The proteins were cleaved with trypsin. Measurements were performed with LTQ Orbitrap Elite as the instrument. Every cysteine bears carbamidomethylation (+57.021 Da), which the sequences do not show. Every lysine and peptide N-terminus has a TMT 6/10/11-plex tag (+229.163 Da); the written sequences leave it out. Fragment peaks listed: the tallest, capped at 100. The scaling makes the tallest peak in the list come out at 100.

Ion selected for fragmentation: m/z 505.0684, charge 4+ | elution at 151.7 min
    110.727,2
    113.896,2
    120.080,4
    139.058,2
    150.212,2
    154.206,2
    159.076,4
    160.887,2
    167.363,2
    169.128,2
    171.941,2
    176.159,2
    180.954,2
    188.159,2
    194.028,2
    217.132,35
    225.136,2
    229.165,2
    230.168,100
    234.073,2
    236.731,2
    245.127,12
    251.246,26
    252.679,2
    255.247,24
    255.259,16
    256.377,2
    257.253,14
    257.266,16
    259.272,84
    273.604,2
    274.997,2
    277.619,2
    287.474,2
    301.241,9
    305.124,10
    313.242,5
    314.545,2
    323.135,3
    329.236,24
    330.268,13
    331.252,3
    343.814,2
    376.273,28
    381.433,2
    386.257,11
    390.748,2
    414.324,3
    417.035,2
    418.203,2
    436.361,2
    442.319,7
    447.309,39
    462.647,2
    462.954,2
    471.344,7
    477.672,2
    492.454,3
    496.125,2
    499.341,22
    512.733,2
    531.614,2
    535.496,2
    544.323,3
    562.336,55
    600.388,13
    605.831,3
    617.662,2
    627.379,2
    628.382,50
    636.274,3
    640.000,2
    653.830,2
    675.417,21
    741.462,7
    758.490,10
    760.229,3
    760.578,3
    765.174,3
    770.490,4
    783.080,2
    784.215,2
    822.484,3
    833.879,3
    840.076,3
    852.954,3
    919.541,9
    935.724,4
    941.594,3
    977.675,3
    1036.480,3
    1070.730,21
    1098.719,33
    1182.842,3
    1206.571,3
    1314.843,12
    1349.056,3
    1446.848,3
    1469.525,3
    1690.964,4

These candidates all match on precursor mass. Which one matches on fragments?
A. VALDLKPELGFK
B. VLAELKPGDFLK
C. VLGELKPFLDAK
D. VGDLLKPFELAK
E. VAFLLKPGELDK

C, i.e. VLGELKPFLDAK.

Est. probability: 0.99
Peaks accounted for: y1 (376.273); y2 (447.309); y3 (562.336); y4 (675.417); y5 (822.484); y6 (919.541); b1 (329.236); b2 (442.319); b3 (499.341); b4 (628.382); b5 (741.462); b6 (1098.719); y3-H2O (544.323); a1 (301.241); a2 (414.324); a3 (471.344); a4 (600.388); a6 (1070.730); immonium F (120.080); tag ion (230.168)